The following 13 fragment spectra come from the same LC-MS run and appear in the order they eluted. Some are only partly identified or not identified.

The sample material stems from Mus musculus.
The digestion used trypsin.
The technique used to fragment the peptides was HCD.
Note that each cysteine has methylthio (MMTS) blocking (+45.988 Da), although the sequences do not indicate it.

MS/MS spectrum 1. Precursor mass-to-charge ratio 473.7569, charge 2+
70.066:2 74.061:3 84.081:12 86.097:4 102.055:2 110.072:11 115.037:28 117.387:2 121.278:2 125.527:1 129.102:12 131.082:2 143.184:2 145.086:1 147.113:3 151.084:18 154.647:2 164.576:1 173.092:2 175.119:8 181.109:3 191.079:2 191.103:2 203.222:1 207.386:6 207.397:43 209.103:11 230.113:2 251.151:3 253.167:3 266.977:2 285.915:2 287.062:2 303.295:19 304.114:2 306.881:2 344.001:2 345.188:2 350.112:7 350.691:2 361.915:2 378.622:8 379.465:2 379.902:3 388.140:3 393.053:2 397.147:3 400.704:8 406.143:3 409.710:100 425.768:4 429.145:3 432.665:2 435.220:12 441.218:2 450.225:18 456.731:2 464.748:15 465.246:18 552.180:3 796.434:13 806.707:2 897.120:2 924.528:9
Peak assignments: none made
Candidate: no peptide assigned

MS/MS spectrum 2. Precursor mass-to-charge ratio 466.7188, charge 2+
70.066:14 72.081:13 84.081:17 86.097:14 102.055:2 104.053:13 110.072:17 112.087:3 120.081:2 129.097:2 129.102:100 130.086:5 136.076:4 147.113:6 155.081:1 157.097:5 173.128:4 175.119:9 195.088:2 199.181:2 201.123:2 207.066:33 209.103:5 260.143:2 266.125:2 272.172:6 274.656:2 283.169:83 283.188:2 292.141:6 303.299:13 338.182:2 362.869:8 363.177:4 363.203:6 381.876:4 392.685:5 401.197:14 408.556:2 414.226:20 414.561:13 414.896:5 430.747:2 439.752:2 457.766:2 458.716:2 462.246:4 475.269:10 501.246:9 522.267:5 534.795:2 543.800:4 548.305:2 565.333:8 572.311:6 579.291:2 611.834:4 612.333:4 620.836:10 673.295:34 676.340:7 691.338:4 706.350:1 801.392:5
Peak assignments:
84.081 immonium K-NH3
104.053 immonium M
112.087 immonium R-NH3
136.076 immonium Y
175.119 y1
260.143 b2
338.182 y2
392.685 y6-NH3²⁺
401.197 y6²⁺
501.246 y3
673.295 y5
801.392 y6
Candidate: MKGDYYR
ID confidence: tentative, 60%
Alternative assignments: other - tentative, 40%

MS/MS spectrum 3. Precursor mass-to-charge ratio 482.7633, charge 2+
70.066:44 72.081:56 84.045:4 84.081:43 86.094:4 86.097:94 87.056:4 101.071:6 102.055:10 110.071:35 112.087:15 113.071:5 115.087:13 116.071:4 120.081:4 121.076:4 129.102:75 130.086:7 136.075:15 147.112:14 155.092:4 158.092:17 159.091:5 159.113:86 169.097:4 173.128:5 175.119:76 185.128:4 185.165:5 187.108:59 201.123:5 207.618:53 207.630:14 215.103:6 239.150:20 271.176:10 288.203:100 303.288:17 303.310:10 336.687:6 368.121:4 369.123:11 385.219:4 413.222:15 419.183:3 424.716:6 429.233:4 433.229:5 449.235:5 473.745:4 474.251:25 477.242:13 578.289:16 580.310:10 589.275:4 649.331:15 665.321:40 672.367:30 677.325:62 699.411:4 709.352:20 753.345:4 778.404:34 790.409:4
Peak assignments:
72.081 immonium V
84.045 immonium E-H2O
86.097 immonium L/I
102.055 immonium E
112.087 immonium R-NH3
136.075 immonium Y
158.092 y1-NH3
175.119 y1
239.150 b2-NH3
271.176 y2-NH3
288.203 y2
385.219 b3
424.716 y6-NH3²⁺
433.229 y6²⁺
474.251 precursor-NH3²⁺
580.310 y4
649.331 a5
677.325 b5
709.352 y5
790.409 b6
Candidate: VREYELR
ID confidence: fair, 75%
Alternative assignments: other - speculative, 25%

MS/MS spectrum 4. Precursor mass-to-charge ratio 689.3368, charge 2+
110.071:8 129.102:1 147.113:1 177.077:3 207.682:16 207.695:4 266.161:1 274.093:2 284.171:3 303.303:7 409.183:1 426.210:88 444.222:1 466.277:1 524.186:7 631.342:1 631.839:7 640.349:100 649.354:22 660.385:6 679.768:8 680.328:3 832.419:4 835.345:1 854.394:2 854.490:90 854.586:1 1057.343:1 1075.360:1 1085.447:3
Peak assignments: none made
Candidate: unknown

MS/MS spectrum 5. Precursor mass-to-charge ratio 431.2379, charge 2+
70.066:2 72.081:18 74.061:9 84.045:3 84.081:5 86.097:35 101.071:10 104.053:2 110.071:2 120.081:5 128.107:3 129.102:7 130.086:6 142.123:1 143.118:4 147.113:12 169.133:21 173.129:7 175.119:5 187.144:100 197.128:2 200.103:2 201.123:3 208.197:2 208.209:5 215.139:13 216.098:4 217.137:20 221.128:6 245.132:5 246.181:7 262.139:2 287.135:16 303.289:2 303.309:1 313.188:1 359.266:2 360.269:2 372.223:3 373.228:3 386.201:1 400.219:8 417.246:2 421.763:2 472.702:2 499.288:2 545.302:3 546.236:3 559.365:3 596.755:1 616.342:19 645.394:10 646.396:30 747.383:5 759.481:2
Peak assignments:
84.045 immonium E-H2O
86.097 immonium L/I
101.071 immonium Q
104.053 immonium M
175.119 y1
217.137 a2
245.132 b2
287.135 y2-NH3
313.188 int(AQI)
400.219 y3-NH3
417.246 y3
545.302 y4
616.342 y5
747.383 y6
Candidate: IMAQIER picked at isotope +1
ID confidence: fair, 80%
Alternative assignments: other - speculative, 20%

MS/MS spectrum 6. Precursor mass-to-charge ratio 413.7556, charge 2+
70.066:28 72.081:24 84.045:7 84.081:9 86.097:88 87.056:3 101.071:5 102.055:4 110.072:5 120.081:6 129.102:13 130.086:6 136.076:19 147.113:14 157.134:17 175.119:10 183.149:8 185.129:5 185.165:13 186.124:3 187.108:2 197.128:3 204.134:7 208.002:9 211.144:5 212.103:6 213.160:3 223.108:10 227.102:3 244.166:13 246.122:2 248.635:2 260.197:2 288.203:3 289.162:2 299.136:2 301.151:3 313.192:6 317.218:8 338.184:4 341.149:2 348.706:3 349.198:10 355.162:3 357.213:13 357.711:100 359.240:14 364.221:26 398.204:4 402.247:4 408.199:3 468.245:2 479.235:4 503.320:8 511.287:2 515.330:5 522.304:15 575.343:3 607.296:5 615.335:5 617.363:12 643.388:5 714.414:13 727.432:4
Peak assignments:
70.066 immonium P
72.081 immonium V
84.045 immonium E-H2O
84.081 immonium K-NH3
86.097 immonium L/I
101.071 immonium Q
102.055 immonium E
129.102 y1-H2O
130.086 y1-NH3
147.113 y1
183.149 a2
211.144 b2
244.166 y4²⁺
348.706 y6-NH3²⁺
357.213 y6²⁺
Candidate: LPEVIQK
ID confidence: speculative, 25%
Alternative assignments: other - fair, 75%
Likely co-fragmented peptide: GGGHVAQIYAIR, charge 3, m/z 414.56; its peaks: y1 175.119, y2 288.203, y3 359.240, b5 408.199, b6 479.235, y4 522.304, b7 607.296

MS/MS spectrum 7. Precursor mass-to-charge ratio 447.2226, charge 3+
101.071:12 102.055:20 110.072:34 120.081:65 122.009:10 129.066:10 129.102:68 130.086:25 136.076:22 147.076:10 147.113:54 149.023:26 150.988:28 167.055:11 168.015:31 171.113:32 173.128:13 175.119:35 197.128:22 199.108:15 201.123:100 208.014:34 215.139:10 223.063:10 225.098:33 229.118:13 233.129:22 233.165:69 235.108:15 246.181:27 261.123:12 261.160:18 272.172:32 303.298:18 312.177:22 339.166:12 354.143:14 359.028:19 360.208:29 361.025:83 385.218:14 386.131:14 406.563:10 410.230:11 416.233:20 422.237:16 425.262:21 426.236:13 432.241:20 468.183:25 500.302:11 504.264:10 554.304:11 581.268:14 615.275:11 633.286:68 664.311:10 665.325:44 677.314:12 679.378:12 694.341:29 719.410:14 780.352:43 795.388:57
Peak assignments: none made
Candidate: unassigned

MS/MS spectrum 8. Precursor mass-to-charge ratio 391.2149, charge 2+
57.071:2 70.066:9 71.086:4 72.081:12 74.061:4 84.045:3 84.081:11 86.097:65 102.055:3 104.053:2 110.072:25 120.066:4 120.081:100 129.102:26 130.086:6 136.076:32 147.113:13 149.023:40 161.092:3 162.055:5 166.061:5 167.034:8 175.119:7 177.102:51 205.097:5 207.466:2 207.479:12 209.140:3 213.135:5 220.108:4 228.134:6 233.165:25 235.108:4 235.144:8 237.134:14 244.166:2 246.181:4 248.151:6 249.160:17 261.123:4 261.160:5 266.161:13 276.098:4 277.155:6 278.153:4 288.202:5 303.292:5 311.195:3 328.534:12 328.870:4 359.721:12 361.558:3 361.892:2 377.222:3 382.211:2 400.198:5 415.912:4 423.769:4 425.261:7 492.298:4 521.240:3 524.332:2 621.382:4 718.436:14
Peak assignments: none made
Candidate: not identified

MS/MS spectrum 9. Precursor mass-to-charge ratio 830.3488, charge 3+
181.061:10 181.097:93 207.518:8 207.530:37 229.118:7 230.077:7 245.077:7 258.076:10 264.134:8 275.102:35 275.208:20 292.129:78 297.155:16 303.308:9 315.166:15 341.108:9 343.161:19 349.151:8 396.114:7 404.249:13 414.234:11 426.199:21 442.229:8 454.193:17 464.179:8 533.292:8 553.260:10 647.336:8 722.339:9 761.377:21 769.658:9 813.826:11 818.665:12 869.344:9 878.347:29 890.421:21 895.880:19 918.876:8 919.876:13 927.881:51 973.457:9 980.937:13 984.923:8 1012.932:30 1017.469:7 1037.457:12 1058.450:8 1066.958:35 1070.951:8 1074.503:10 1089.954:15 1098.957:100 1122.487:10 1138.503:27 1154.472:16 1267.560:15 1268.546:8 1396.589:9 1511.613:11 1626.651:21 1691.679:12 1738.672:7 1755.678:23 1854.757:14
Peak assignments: none made
Candidate: no reliable match

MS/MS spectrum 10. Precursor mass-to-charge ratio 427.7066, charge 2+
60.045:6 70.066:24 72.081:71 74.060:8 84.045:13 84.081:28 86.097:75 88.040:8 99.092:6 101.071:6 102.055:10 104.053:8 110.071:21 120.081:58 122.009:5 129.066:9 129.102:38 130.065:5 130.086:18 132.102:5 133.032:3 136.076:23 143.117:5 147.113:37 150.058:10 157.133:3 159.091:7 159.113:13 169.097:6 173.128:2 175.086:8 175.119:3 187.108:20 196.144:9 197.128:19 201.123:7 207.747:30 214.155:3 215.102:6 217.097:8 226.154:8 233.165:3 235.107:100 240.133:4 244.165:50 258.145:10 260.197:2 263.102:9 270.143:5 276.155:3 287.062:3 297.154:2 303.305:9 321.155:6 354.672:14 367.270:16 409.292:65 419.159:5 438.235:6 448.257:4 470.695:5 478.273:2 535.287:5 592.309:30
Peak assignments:
60.045 immonium S
70.066 immonium P
84.081 immonium K-NH3
88.040 a1
120.081 immonium F
129.102 y1-H2O
130.086 y1-NH3
147.113 y1
226.154 y2-H2O
235.107 a2
244.165 y2
263.102 b2
448.257 y4
535.287 y5
592.309 y6
Candidate: DFGSGFPK
ID confidence: good, 85%
Alternative assignments: other - speculative, 15%

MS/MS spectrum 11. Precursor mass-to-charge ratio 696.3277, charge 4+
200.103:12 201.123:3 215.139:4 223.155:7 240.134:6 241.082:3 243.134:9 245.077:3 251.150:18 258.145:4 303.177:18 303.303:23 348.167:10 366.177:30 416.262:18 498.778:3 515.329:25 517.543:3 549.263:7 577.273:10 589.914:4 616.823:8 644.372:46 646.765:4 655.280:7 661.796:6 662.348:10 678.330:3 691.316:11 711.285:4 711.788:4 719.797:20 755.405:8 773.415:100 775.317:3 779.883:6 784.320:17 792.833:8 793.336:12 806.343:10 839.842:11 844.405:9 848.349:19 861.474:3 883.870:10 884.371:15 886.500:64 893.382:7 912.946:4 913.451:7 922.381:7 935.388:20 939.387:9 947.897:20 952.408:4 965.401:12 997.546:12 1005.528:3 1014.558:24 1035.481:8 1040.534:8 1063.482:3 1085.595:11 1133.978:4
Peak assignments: none made
Candidate: no confident match

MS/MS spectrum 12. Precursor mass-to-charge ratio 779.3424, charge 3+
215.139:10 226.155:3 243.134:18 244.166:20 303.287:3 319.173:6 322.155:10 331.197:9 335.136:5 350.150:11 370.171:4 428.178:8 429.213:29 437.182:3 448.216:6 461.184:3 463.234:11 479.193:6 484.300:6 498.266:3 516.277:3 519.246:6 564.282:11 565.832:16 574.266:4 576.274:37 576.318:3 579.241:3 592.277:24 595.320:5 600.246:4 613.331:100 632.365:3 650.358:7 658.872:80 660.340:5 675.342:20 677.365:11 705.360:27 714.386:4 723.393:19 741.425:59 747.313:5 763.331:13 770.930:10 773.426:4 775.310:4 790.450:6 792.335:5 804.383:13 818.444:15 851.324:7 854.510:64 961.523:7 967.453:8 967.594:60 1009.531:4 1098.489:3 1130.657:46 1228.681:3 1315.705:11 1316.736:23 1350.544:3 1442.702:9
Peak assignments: none made
Candidate: no peptide assigned

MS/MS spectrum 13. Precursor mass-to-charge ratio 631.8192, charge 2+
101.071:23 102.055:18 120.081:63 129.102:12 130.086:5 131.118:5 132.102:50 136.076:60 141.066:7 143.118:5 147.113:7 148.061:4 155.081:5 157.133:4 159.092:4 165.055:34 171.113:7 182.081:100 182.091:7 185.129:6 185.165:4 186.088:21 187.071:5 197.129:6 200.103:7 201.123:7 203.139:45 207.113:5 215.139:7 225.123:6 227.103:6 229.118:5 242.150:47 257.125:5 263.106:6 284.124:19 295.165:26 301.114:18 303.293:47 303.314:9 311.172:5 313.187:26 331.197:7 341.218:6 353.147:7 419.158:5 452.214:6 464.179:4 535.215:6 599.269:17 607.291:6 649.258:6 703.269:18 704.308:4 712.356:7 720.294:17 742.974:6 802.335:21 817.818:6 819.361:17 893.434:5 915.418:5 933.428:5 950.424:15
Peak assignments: none made
Candidate: no peptide assigned